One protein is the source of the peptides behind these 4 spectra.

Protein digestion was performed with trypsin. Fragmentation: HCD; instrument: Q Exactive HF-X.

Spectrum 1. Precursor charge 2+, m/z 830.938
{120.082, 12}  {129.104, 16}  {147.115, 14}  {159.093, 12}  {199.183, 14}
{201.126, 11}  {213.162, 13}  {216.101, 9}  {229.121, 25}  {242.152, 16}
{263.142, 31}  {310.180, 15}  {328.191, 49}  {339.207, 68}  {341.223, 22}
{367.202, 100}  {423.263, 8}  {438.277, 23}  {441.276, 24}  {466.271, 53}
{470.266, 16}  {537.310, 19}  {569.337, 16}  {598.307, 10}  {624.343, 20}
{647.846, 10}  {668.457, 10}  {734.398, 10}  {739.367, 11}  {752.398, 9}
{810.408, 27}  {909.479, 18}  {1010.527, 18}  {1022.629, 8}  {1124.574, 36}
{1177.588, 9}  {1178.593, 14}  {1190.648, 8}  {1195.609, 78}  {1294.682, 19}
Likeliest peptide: [Gln->pyro-Glu]-QAALVANTVADSFKDK, probability 0.99
Assigned peaks: b(4) (367.202), y(11) (1195.609), a(4) (339.207), b(5) (466.271), b(12) (1124.574), y(7) (810.408), a(5) (438.277), y(5) (624.343), b(6) (537.310), y(12) (1294.682), y(8) (909.479), y(9) (1010.527), y(1)-H2O (129.104), y(1) (147.115), y(11)-NH3 (1178.593), LV internal (213.162), imm F (120.082), TV internal (201.126), y(6) (739.367), b(8)-H2O (734.398), y(12)++ (647.846), y(11)++ (598.307), NT internal (216.101), y(11)-H2O (1177.588), b(8) (752.398)

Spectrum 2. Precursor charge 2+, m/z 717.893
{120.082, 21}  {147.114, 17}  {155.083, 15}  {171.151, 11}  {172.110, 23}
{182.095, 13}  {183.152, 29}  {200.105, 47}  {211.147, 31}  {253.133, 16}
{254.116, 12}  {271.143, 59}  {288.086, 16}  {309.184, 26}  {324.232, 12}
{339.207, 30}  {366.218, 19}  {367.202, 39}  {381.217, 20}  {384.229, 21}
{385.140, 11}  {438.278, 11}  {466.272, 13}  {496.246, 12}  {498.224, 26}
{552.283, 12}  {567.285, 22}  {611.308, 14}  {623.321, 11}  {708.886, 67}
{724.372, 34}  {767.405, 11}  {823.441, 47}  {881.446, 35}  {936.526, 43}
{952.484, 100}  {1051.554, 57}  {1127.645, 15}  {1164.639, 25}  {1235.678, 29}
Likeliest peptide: QAALVANTVADSFK, probability 0.99
Assigned peaks: y(9) (952.484), precursor-H2O++ (708.886), b(3) (271.143), y(10) (1051.554), b(2) (200.105), b(4)-NH3 (367.202), y(8) (881.446), y(12) (1235.678), y(11) (1164.639), a(2) (172.110), y(5) (567.285), b(4) (384.229), imm F (120.082), y(3) (381.217), b(4)-H2O (366.218), y(1) (147.114), b(3)-H2O (253.133), b(2)-H2O (182.095), b(5)-NH3 (466.272), y(4) (496.246), b(3)-NH3 (254.116), y(7) (767.405)

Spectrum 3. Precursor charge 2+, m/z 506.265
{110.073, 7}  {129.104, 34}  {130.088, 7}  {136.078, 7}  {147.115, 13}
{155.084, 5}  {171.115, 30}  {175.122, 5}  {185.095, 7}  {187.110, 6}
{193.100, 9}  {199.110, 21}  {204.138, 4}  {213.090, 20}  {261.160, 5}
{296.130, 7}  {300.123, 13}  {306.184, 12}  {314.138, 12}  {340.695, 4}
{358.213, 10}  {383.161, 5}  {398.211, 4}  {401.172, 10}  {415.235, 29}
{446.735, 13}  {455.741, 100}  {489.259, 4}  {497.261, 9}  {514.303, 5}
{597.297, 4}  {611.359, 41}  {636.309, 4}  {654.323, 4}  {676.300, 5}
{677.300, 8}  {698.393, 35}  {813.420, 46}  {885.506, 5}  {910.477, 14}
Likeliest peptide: TPDSPVGPNK, probability 0.99
Assigned peaks: y(9)++ (455.741), y(8) (813.420), y(6) (611.359), y(7) (698.393), y(1)-H2O (129.104), a(2) (171.115), y(4) (415.235), b(2) (199.110), PD internal (213.090), y(9) (910.477), PDS internal (300.123), y(9)-H2O++ (446.735), y(1) (147.115), y(6)++ (306.184), b(3) (314.138), y(3) (358.213), b(4) (401.172), precursor-H2O++ (497.261), y(1)-NH3 (130.088), b(3)-H2O (296.130), SP internal (185.095), y(5) (514.303), y(2) (261.160), GP internal (155.084), b(4)-H2O (383.161), b(7) (654.323), y(7)-H2O++ (340.695), b(6) (597.297), y(4)-NH3 (398.211), b(7)-H2O (636.309)

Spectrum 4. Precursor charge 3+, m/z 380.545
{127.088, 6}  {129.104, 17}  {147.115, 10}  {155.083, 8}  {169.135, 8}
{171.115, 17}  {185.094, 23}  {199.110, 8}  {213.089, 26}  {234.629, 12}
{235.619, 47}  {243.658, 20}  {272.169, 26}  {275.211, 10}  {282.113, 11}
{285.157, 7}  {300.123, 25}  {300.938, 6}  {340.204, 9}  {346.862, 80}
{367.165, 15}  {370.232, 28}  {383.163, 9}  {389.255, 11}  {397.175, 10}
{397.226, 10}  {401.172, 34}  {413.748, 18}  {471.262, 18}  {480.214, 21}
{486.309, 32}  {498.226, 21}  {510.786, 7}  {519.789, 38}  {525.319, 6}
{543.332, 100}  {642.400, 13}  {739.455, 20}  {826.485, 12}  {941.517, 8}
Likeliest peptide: TPDSPVGPNKK, probability 0.99
Assigned peaks: y(5) (543.332), y(10)+++ (346.862), y(10)++ (519.789), b(4) (401.172), y(4) (486.309), y(7)++ (370.232), PD internal (213.089), y(5)++ (272.169), PDS internal (300.123), SP internal (185.094), b(5) (498.226), b(5)-H2O (480.214), y(7) (739.455), y(4)++ (243.658), y(8)++ (413.748), y(9)++ (471.262), y(1)-H2O (129.104), a(2) (171.115), y(6) (642.400), y(8) (826.485), y(3) (389.255), PDS-H2O internal (282.113), y(2) (275.211), GPNK internal (397.226), y(1) (147.115), PDSP internal (397.175), b(4)-H2O (383.163), PNK internal (340.204), y(9) (941.517), b(2) (199.110), GP internal (155.083), y(10)-H2O++ (510.786), GP-CO internal (127.088)

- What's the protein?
  Capsular polysaccharide biosynthesis protein CpsC (KIJ12_08765, A0A9Q3SYL5, Leuconostoc gasicomitatum).

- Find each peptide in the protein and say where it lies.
  QAALVANTVADSFK (171-184), QAALVANTVADSFKDK (171-186), TPDSPVGPNK (204-213), TPDSPVGPNKK (204-214).

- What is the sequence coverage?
  27 of 295 residues; coverage 9%.